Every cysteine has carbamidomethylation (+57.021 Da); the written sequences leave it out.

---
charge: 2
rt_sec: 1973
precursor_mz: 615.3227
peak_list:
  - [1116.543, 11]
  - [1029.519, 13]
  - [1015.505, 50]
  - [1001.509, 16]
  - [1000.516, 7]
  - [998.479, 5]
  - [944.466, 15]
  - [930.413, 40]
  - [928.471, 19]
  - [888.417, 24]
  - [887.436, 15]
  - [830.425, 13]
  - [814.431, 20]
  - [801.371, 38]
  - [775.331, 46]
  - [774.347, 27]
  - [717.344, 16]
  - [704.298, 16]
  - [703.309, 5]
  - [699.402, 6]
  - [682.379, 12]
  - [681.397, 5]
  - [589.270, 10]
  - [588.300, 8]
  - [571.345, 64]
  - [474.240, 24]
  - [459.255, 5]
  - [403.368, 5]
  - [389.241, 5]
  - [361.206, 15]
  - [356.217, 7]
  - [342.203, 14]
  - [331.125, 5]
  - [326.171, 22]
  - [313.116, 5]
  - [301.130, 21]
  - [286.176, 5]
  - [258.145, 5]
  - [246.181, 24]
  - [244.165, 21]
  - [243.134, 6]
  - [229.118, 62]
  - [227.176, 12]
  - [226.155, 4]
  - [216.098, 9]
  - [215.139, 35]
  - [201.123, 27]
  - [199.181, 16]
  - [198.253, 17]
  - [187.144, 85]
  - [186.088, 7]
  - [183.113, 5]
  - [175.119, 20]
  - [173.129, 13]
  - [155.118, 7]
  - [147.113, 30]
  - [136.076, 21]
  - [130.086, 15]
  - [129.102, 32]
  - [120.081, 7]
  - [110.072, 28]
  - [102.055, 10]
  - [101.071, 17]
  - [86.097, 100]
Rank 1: TLANLEESQPK
Estimated confidence: 99%
Elemental formula: C52H88N14O20; Precursor mass error: +0.7 ppm; Bond coverage: 8 of 10; Measured neutral mass: 1228.631 Da
Peak identities: 147.113 = y1 +K, 244.165 = y2 +P, 459.255 = y4 +SQ, 588.300 = y5 +E, 717.344 = y6 +E, 830.425 = y7 +L, 944.466 = y8 +N, 1015.505 = y9 +A, 215.139 = b2 +TL, 286.176 = b3 +A, 129.102 = y1-18, 130.086 = y1-17, 226.155 = y2-18, 998.479 = y9-17, 187.144 = a2, 86.097 = immonium L/I, 101.071 = immonium Q, 102.055 = immonium E

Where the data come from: Sampled organism(s): Schistosoma mansoni. Recorded for this sample: material: esophageal fragment; time: adult, 45 days after mouse infection. Cleavage enzyme: trypsin.